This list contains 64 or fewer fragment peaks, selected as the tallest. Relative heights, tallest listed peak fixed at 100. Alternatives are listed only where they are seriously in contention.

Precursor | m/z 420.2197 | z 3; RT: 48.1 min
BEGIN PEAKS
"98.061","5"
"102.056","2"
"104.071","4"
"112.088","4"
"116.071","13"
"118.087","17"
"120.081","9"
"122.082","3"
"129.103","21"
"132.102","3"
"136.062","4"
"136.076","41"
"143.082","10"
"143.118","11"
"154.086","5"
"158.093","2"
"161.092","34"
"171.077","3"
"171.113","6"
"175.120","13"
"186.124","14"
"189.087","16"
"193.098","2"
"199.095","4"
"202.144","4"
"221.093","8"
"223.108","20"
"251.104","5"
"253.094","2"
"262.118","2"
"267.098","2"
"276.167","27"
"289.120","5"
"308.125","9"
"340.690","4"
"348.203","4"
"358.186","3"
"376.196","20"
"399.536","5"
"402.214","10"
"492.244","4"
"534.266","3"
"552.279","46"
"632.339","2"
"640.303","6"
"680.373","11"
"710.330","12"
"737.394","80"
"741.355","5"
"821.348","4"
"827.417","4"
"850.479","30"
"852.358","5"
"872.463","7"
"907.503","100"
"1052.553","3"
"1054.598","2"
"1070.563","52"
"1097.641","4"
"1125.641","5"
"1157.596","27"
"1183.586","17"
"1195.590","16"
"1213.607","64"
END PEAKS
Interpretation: TSYGLGKFETR
Estimated probability: 99%
Modifications: none | Monoisotopic mass: 1257.6354 Da | Error: +1.5 ppm | Matched intensity: 66% | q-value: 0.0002 | Protein: G protein-regulated inducer of neurite outgrowth 3 (GPRIN3, Q6ZVF9) | Position in protein: 481-491 | Organism: Homo sapiens | Neutral mass: 1257.637 Da | Residues the ladder does not order: F8-E9
Interpreted peaks:
102.06  Imm-E
112.09  Imm-R-NH3
120.08  Imm-F
136.08  Imm-Y
143.12  internal GL-CO
158.09  y1-NH3
161.09  a2
171.08  b2-H2O
171.11  internal GL
175.12  y1
186.12  internal GK
189.09  b2
193.10  internal YG-CO
221.09  internal YG
223.11  internal SY-CO
251.10  internal SY
276.17  y2
308.13  internal SYG
340.69  y5(2+)
492.24  b9(2+)
534.27  y4-H2O
552.28  y4
680.37  y5
737.39  y6
850.48  y7
907.50  y8
1052.55  y9-H2O
1070.56  y9
1157.60  y10

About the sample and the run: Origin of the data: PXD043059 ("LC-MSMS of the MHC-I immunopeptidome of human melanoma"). The analysed material came from Homo sapiens. Sample conditions: extract: MHC class I immunoprecipitated peptides. No protease was added before measurement. Acquisition was done on orbitrap.